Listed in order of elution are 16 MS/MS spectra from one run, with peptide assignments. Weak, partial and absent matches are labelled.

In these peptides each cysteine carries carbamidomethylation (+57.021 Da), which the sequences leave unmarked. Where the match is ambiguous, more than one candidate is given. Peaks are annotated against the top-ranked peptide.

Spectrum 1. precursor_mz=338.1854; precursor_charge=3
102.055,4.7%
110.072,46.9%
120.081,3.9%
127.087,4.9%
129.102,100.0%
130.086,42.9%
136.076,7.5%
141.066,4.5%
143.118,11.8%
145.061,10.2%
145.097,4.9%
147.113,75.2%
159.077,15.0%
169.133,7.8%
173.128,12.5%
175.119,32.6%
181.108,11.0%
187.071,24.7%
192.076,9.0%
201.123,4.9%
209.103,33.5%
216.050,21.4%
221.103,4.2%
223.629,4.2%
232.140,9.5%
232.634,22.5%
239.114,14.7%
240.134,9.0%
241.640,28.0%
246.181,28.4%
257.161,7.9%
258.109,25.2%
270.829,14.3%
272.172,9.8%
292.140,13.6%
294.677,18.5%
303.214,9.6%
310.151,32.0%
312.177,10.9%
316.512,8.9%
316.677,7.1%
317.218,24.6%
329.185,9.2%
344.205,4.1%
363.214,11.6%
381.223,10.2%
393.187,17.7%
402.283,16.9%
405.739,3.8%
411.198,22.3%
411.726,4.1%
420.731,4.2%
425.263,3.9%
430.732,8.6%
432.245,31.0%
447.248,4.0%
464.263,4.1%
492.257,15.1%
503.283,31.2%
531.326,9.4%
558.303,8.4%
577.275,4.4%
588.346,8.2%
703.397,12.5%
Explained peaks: -
Best match: no confident match

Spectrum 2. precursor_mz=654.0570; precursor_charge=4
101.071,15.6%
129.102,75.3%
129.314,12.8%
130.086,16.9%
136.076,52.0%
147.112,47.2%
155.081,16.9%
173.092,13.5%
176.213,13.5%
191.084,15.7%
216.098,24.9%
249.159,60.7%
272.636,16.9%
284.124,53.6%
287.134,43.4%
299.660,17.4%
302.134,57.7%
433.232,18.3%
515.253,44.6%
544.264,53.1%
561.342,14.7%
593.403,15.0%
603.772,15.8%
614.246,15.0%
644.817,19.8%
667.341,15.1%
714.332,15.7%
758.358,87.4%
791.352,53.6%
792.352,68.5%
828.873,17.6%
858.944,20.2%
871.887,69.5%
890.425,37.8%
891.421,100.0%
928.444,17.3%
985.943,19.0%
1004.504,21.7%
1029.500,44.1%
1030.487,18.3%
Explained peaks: -
Best match: unidentified

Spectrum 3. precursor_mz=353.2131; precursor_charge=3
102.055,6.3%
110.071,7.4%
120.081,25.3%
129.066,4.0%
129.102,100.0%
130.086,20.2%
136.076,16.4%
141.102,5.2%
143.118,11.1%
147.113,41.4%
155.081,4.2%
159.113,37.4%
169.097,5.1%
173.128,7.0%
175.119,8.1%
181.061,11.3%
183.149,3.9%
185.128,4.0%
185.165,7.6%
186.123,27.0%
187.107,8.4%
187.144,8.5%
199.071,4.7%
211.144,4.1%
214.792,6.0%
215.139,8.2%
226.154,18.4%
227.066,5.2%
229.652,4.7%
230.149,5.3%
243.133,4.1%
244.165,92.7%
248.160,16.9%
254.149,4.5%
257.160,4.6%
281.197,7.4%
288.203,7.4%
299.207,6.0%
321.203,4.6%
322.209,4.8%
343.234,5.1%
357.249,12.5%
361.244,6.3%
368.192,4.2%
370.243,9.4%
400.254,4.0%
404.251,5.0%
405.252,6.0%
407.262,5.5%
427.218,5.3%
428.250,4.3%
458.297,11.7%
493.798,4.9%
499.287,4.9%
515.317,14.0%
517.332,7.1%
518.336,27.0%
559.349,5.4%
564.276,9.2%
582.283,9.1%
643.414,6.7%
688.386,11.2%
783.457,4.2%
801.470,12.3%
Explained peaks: 147.113 -> y1+; 244.165 -> y2+; 357.249 -> y3+; 458.297 -> y4+; 229.652 -> y4++; 559.349 -> y5+; 688.386 -> y6+; 801.470 -> y7+; 493.798 -> y9++; 129.066 -> b2+; 257.160 -> b3+; 370.243 -> b4+; 499.287 -> b5+; 129.102 -> y1-H2O+; 130.086 -> y1-NH3+; 226.154 -> y2-H2O+; 783.457 -> y7-H2O+; 120.081 -> b3-H2O++; 299.207 -> int(GKI); 428.250 -> int(GKIE); 102.055 -> E immonium
Best match: AGKIETTLPK (0.99)
PTMs: none
Theoretical neutral mass: 1056.6179 Da
Precursor mass error: -0.4 ppm
Matched intensity: 52%
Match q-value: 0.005

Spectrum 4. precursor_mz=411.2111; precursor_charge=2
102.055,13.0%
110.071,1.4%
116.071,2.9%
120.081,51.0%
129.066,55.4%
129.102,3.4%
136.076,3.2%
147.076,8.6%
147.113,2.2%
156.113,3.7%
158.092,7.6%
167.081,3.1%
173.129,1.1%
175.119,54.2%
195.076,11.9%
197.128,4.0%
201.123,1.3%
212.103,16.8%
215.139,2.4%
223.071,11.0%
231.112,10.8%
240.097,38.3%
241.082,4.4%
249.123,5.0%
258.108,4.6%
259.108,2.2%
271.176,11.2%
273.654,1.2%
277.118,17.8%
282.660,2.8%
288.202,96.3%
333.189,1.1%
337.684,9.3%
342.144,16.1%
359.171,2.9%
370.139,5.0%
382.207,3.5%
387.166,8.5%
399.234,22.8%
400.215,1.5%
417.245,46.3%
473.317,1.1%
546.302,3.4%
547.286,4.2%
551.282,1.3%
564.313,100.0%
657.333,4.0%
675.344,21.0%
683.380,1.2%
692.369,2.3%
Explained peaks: 175.119 -> y1+; 288.202 -> y2+; 417.245 -> y3+; 564.313 -> y4+; 282.660 -> y4++; 129.066 -> b2+; 258.108 -> b3+; 158.092 -> y1-NH3+; 271.176 -> y2-NH3+; 399.234 -> y3-H2O+; 400.215 -> y3-NH3+; 546.302 -> y4-H2O+; 547.286 -> y4-NH3+; 273.654 -> y4-H2O++; 675.344 -> y5-H2O+; 240.097 -> b3-H2O+; 387.166 -> b4-H2O+; 249.123 -> int(EF-CO); 259.108 -> int(EF-H2O); 277.118 -> int(EF); 102.055 -> E immonium; 120.081 -> F immonium
Best match: GAEFELR (0.40) / GAEFEIR (0.40) / anything else (0.20)

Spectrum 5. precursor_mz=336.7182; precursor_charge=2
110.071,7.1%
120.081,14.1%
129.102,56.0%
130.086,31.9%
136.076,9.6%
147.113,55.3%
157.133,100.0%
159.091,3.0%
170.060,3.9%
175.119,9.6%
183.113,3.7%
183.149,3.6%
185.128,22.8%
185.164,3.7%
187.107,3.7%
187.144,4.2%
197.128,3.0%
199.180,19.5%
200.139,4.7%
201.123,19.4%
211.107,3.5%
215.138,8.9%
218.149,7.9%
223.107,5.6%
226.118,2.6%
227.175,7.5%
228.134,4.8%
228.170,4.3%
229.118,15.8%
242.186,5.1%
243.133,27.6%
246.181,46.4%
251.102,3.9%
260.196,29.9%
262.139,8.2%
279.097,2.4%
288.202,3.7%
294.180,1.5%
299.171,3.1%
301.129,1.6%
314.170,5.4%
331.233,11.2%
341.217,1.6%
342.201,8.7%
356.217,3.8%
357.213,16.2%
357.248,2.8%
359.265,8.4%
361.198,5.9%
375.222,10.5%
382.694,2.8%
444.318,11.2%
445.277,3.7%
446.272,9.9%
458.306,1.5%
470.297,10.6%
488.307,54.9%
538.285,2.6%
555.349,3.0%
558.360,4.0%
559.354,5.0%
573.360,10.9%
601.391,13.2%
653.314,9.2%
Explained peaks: 375.222 -> y4+; 488.307 -> y5+; 601.391 -> y6+; 185.128 -> b2+; 470.297 -> b5+; 357.213 -> y4-H2O+; 157.133 -> a2+
Best match: AIIATLA (0.05) / ALLATLA (0.05) / ALIATLA (0.05) / ALIATIA (0.05) / anything else (0.80)

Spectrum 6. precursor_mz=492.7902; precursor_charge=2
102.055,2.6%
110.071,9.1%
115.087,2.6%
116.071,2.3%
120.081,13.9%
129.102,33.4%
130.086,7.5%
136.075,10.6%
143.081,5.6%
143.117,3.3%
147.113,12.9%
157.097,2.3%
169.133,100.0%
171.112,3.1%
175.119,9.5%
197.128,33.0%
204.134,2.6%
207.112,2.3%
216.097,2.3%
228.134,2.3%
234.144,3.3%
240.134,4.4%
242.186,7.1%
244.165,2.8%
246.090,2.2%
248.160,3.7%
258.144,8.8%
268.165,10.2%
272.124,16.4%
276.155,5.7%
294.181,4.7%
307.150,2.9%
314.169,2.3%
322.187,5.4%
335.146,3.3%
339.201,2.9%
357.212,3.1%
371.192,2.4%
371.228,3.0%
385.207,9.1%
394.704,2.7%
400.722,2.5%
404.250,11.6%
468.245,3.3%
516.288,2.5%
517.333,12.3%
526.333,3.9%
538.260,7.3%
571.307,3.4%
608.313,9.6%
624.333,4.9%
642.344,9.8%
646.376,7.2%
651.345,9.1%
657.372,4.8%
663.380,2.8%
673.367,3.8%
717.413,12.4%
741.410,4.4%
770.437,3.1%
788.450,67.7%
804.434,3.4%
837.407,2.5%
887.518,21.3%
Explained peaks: 147.113 -> y1+; 276.155 -> y2+; 404.250 -> y3+; 517.333 -> y4+; 646.376 -> y5+; 717.413 -> y6+; 788.450 -> y7+; 197.128 -> b2+; 268.165 -> b3+; 339.201 -> b4+; 468.245 -> b5+; 129.102 -> y1-H2O+; 130.086 -> y1-NH3+; 258.144 -> y2-H2O+; 770.437 -> y7-H2O+; 169.133 -> a2+; 115.087 -> int(AA-CO); 143.081 -> int(AA); 240.134 -> int(PAA); 242.186 -> int(IK); 272.124 -> int(AAE); 314.169 -> int(AEI); 371.228 -> int(EIK); 385.207 -> int(AAEI); 102.055 -> E immonium
Best match: VPAAEIKEK (0.90) / PVAAEIKEK (0.05)
PTMs: none
Theoretical neutral mass: 983.5651 Da
Precursor mass error: +0.7 ppm
Matched intensity: 66%
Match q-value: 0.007

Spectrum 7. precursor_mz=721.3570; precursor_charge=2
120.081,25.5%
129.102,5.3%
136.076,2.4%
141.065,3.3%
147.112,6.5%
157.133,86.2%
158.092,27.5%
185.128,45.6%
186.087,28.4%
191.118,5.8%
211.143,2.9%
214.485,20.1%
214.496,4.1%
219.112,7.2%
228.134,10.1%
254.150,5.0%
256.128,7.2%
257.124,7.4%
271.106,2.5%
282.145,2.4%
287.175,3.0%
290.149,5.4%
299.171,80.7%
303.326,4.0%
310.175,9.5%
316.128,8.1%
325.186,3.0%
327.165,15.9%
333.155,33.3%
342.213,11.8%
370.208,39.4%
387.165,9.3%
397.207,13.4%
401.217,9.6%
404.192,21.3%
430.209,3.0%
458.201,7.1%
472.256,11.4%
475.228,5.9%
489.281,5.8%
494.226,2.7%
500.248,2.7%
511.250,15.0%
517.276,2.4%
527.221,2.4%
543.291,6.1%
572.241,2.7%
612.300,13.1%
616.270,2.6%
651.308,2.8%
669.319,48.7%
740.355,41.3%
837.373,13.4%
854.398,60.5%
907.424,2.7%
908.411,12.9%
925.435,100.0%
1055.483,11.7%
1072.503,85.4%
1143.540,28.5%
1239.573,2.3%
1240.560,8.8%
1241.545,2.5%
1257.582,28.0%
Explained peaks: -
Best match: no reliable match

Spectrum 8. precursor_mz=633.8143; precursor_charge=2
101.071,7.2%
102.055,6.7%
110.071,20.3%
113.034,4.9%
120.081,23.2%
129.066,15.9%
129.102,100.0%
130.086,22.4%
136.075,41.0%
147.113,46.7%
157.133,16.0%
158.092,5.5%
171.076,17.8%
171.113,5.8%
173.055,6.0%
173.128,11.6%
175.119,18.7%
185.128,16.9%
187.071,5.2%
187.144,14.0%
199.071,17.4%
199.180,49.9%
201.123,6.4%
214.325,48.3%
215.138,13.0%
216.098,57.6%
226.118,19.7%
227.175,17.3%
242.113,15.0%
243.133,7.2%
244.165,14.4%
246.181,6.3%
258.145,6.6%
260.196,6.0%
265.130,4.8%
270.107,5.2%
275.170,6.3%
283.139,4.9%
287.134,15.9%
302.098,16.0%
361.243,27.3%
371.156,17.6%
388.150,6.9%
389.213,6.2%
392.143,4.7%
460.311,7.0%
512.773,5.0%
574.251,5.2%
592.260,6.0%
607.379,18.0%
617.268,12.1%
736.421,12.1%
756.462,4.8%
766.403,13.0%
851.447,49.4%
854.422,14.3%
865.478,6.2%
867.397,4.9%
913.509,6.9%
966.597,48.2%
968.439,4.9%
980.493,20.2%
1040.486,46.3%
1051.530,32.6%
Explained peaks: -
Best match: unassigned

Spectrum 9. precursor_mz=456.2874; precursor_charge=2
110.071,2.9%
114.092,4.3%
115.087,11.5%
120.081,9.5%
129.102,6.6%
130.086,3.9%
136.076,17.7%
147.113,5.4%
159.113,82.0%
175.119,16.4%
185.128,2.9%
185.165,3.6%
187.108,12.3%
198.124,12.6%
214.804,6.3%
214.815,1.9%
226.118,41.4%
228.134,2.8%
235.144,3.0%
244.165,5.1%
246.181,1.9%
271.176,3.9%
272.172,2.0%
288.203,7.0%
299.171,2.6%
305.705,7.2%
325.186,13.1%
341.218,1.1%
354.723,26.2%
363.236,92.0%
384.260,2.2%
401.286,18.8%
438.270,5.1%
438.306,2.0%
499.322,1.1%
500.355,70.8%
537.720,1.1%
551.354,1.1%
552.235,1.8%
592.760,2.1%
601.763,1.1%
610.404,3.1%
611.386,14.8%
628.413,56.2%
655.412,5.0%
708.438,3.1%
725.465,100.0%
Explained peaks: 175.119 -> y1+; 288.203 -> y2+; 401.286 -> y3+; 500.355 -> y4+; 628.413 -> y5+; 725.465 -> y6+; 363.236 -> y6++; 187.108 -> b2+; 271.176 -> y2-NH3+; 384.260 -> y3-NH3+; 611.386 -> y5-NH3+; 708.438 -> y6-NH3+; 354.723 -> y6-NH3++; 159.113 -> a2+; 198.124 -> int(PQ-CO); 226.118 -> int(PQ); 228.134 -> int(QV); 325.186 -> int(VPQ); 341.218 -> int(QVI); 438.270 -> int(PQVI); 551.354 -> int(PQVII)
Best match: SVPQVIIR (0.98)
PTMs: none
Theoretical neutral mass: 910.5600 Da
Precursor mass error: +0.3 ppm
Matched intensity: 83%
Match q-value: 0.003

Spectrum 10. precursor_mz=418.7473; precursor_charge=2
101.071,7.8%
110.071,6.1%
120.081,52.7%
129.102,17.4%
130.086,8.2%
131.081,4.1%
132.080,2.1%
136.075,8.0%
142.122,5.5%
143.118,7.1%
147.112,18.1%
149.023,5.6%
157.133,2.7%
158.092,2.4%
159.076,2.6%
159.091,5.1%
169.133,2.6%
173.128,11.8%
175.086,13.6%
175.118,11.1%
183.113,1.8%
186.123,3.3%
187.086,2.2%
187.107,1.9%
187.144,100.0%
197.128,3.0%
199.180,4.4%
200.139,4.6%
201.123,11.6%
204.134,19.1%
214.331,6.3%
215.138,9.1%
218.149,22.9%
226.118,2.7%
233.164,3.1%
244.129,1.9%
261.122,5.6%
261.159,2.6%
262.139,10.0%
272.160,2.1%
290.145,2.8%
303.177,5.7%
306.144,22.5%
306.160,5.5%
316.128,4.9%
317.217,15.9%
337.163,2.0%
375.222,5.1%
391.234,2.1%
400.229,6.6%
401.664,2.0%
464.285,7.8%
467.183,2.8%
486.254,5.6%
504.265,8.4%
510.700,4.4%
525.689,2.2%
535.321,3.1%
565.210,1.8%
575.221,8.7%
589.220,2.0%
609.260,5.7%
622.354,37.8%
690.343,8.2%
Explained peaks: 147.112 -> y1+; 204.134 -> y2+; 317.217 -> y3+; 464.285 -> y4+; 535.321 -> y5+; 622.354 -> y6+; 215.138 -> b2+; 129.102 -> y1-H2O+; 130.086 -> y1-NH3+; 186.123 -> y2-H2O+; 187.107 -> y2-NH3+; 197.128 -> b2-H2O+; 187.144 -> a2+; 131.081 -> int(SA-CO); 159.076 -> int(SA); 173.128 -> int(IS-CO); 183.113 -> int(IS-H2O); 201.123 -> int(IS); 233.164 -> int(FL-CO); 261.159 -> int(FL); 272.160 -> int(ISA); 306.144 -> int(SAF); 120.081 -> F immonium
Best match: TISAFLGK (0.95)
PTMs: none
Theoretical neutral mass: 835.4804 Da
Precursor mass error: -0.4 ppm
Matched intensity: 61%
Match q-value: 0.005

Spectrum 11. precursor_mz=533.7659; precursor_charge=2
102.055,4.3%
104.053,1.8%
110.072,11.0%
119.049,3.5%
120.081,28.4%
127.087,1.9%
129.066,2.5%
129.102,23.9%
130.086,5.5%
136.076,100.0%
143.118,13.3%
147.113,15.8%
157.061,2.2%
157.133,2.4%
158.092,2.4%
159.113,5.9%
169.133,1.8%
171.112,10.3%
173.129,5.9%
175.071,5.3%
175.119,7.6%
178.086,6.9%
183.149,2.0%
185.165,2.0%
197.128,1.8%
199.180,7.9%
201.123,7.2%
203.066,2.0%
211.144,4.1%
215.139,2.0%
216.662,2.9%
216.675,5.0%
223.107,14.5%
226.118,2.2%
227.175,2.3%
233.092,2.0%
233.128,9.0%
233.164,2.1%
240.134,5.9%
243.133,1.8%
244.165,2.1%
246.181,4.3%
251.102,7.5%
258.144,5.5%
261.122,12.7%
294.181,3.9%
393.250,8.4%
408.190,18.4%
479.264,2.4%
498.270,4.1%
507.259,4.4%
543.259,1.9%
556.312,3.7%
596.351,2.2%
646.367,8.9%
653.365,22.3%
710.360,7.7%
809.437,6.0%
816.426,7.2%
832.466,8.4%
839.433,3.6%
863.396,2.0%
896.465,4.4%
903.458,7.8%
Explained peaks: 147.113 -> y1+; 246.181 -> y2+; 393.250 -> y3+; 556.312 -> y4+; 653.365 -> y5+; 816.426 -> y6+; 903.458 -> y7+; 251.102 -> b2+; 129.102 -> y1-H2O+; 130.086 -> y1-NH3+; 233.092 -> b2-H2O+; 223.107 -> a2+; 233.128 -> int(YP-CO); 261.122 -> int(YP); 408.190 -> int(PYF); 507.259 -> int(PYFV); 120.081 -> F immonium; 136.076 -> Y immonium
Best match: YSYPYFVK (0.99)
PTMs: none
Theoretical neutral mass: 1065.5171 Da
Precursor mass error: +0.1 ppm
Matched intensity: 59%
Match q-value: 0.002

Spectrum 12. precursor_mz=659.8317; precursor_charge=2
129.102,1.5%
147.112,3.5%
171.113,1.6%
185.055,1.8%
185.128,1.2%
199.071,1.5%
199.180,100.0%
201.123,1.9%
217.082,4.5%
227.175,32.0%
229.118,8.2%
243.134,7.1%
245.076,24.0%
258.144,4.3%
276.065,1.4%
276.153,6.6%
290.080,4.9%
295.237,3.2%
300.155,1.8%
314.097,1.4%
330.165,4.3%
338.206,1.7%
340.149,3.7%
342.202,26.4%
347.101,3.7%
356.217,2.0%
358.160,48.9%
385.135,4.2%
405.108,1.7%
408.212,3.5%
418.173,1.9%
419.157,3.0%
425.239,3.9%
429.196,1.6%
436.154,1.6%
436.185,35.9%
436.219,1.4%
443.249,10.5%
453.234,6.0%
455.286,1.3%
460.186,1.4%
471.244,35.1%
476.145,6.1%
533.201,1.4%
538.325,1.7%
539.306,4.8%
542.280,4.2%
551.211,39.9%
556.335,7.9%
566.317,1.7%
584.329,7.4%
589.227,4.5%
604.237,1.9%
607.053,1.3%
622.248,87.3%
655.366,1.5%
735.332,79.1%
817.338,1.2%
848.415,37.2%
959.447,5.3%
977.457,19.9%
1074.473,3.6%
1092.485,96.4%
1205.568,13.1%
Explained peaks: 147.112 -> y1+; 735.332 -> y5+; 977.457 -> y7+; 1092.485 -> y8+; 1205.568 -> y9+; 227.175 -> b2+; 342.202 -> b3+; 455.286 -> b4+; 584.329 -> b5+; 129.102 -> y1-H2O+; 959.447 -> y7-H2O+; 1074.473 -> y8-H2O+; 566.317 -> b5-H2O+; 199.180 -> a2+; 556.335 -> a5+; 201.123 -> int(LD-CO); 217.082 -> int(ED-CO); 229.118 -> int(LD); 243.134 -> int(LE); 245.076 -> int(ED); 340.149 -> int(DLE-H2O); 358.160 -> int(DLE); 471.244 -> int(LDLE); 589.227 -> int(DFYY)
Best match: LLDLEDFYYK (0.85) / anything else (0.15)
PTMs: none
Theoretical neutral mass: 1317.6493 Da
Precursor mass error: -0.3 ppm
Matched intensity: 64%
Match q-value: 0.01

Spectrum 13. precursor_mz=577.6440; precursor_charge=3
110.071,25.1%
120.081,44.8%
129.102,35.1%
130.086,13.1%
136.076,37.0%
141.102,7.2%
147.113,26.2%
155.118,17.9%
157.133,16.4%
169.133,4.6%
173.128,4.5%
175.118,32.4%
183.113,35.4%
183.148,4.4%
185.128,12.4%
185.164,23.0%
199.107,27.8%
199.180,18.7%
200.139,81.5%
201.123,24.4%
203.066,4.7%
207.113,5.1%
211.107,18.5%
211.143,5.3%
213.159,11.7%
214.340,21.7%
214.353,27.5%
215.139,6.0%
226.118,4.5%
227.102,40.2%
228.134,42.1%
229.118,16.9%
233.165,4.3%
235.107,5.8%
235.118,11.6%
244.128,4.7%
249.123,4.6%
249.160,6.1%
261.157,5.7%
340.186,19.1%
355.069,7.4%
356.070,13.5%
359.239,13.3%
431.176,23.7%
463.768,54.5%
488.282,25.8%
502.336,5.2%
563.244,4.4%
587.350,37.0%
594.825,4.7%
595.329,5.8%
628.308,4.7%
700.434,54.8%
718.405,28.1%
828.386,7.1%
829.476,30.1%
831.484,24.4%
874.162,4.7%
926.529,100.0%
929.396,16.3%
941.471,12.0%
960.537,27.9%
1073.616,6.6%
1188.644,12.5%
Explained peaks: 147.113 -> y1+; 502.336 -> y4+; 718.405 -> y6+; 831.484 -> y7+; 960.537 -> y8+; 1073.616 -> y9+; 1188.644 -> y10+; 594.825 -> y10++; 228.134 -> b2+; 129.102 -> y1-H2O+; 130.086 -> y1-NH3+; 211.107 -> b2-NH3+; 200.139 -> a2+; 431.176 -> int(SDID); 595.329 -> y10++ isotope
Best match: NLSDIDIEISENKLK (0.99)
PTMs: none
Theoretical neutral mass: 1729.9098 Da
Precursor mass error: +0.2 ppm
Matched intensity: 28%
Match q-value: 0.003

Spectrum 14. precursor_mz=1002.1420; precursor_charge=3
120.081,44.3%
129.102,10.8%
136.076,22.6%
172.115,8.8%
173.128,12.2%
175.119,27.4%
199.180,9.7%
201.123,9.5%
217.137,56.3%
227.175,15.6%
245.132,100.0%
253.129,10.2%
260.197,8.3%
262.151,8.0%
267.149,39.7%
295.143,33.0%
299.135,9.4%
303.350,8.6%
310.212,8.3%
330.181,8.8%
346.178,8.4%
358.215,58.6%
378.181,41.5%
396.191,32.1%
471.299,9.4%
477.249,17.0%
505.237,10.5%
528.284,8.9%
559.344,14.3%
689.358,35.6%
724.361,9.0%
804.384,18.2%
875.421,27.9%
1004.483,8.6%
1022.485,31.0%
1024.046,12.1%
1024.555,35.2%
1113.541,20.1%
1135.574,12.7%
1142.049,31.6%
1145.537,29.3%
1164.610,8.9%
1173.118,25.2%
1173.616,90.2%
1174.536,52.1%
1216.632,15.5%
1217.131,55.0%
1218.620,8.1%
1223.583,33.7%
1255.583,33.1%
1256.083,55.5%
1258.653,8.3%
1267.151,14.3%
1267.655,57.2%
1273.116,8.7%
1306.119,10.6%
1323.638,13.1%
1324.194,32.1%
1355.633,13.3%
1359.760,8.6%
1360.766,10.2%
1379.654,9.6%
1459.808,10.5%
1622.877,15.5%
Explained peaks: 175.119 -> y1+; 1379.654 -> y12+; 1145.537 -> y20++; 1255.583 -> y22++; 1355.633 -> y24++; 295.143 -> b2+; 396.191 -> b3+; 378.181 -> b3-H2O+; 477.249 -> b4-H2O+; 267.149 -> a2+; 120.081 -> F immonium; 136.076 -> Y immonium; 1256.083 -> y22++ isotope
Best match: FFTVYGPWGRPDMAPMLFTDAISNDR (0.60) / anything else (0.40)

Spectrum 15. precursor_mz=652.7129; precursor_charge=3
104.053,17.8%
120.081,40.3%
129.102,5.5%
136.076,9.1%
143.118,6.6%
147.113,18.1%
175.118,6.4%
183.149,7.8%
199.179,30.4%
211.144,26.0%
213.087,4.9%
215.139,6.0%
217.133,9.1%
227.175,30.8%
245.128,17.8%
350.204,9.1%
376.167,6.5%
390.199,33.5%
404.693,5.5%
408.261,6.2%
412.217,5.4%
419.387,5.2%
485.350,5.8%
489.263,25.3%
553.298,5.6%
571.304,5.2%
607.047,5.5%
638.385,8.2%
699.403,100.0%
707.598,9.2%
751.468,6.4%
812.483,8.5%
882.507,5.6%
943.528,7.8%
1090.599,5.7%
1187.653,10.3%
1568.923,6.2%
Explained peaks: -
Best match: none found

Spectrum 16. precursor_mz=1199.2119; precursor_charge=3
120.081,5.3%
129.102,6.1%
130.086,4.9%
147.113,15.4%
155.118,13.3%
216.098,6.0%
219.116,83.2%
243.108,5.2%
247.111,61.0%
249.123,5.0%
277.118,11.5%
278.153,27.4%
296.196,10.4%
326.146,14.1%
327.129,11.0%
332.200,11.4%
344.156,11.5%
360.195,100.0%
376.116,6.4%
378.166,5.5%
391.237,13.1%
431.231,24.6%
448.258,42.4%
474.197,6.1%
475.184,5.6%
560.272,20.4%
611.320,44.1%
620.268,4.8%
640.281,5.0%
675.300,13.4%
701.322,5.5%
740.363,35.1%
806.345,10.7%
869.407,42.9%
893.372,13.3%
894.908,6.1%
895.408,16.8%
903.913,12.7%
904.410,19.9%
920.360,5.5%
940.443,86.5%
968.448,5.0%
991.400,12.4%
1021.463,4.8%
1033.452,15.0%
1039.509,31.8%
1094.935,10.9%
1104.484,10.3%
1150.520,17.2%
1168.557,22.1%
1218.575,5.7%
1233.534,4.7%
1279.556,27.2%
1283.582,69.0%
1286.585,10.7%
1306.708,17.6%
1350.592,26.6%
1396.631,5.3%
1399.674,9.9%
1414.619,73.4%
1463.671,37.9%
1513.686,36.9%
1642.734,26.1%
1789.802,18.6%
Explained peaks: -
Best match: unidentified

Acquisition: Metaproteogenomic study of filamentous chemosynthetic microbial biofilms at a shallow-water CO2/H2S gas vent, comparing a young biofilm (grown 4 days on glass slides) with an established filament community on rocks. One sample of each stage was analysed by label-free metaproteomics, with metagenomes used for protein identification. Proteins extracted in Laemmli buffer with DTT, sonication, 95 °C, then urea; SDS-PAGE in-gel tryptic digest; label-free nanoLC-MS/MS on C18 with Q Exactive HF, data-dependent top-20 HCD; X!Tandem search against metagenomes. Sample details: organism: microbial mat metagenome (Epsilon- and Gammaproteobacteria); material: filamentous microbial biofilm; setting: shallow-water marine gas vent, about 3 m depth; extract: total protein, Laemmli buffer and urea, in-gel trypsin digest; method: label-free nanoLC-MS/MS, C18, Q Exactive HF, data-dependent acquisition. The sample was digested using trypsin.